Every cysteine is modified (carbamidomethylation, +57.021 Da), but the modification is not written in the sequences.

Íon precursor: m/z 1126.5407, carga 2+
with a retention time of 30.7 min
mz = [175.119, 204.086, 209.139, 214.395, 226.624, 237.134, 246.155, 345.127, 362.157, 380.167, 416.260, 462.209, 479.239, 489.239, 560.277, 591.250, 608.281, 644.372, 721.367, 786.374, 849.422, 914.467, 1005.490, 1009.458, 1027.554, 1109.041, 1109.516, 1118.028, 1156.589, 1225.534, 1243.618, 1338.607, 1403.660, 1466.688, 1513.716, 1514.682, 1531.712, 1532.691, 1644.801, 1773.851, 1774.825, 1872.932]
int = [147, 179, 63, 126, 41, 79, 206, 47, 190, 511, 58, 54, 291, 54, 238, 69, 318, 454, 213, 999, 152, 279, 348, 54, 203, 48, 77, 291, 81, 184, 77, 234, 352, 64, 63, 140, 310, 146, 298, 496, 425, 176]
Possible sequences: {"NQHVELQCSEIKPEANEAR": "firm"}
Modified residues: only the fixed ones | Chemical formula: C92H150N30O34S | Monoisotopic mass: 2251.0651 Da | Precursor error: +0.8 ppm | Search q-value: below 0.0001 | Source protein: Uncharacterized protein (DPMN_138111, A0A9D4JGZ5) | Neutral mass: 2251.067 Da | Order taken from the database: N1-Q2, P13-E14, N16-E17
Marked peaks: y1 175.12, y2 246.16, y4 489.24, y5 560.28, y7 786.37, y8 914.47, y9 1027.55, y10 1156.59, y11 1243.62, y12 1403.66, y13 1531.71, y14 1644.80, y15 1773.85, y16 1872.93, y17^2 1005.49, b3 380.17, b4 479.24, b5 608.28, b6 721.37, b7 849.42, b8 1009.46, b10 1225.53, b11 1338.61, b12 1466.69, y13-18 1513.72, y13-17 1514.68, b3-18 362.16, b4-17 462.21, b5-17 591.25, precursor-17^2 1118.03, internal HV-28 209.14, internal HV 237.13

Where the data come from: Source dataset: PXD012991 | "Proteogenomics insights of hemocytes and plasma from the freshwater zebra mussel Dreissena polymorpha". Species: Dreissena polymorpha. The protein sample was treated with trypsin for digestion. Acquired on Q Exactive.